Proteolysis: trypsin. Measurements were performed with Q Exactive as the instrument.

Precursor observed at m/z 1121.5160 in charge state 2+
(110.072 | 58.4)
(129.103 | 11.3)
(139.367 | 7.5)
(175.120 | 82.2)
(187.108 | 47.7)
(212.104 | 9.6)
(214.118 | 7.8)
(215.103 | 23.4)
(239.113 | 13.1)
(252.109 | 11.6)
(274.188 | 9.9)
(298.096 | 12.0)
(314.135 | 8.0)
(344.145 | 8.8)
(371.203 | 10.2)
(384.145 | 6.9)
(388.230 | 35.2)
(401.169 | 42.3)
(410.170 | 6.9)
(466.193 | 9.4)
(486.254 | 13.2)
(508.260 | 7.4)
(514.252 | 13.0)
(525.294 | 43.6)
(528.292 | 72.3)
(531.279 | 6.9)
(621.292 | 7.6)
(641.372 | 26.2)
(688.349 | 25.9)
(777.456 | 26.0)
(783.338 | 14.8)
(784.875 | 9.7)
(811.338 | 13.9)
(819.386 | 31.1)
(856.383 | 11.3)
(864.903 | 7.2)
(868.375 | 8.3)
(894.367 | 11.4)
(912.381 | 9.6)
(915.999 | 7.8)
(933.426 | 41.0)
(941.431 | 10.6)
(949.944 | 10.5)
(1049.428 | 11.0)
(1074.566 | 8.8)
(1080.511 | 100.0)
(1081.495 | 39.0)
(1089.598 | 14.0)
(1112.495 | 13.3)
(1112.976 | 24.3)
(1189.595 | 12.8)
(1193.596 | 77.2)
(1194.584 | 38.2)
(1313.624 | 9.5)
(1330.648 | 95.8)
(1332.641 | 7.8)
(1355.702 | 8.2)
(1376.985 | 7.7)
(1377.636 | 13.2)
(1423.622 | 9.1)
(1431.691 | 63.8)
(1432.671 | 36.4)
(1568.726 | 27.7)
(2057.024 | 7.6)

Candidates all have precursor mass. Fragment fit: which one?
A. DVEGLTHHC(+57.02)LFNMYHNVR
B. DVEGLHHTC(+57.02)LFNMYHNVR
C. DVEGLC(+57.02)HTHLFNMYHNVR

C: DVEGLC(+57.02)HTHLFNMYHNVR.

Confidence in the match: 99%
Peak labels:
immonium H 110.072
y1 175.120
a2 187.108
internal NV 214.118
b2 215.103
internal HT 239.113
internal HN 252.109
y2 274.188
internal C(+57.02)H 298.096
b3 344.145
y3-NH3 371.203
y3 388.230
b4 401.169
a5 486.254
y4-NH3 508.260
b5 514.252
y4 525.294
y5 688.349
y12++ 784.875
b7 811.338
y6 819.386
y13-NH3++ 856.383
y13++ 864.903
b8-H2O 894.367
b8 912.381
y7 933.426
y15-NH3++ 941.431
y15++ 949.944
b9 1049.428
y8 1080.511
precursor-H2O++ 1112.495
y9 1193.596
y10-NH3 1313.624
y10 1330.648
b12 1423.622
y11 1431.691
y12 1568.726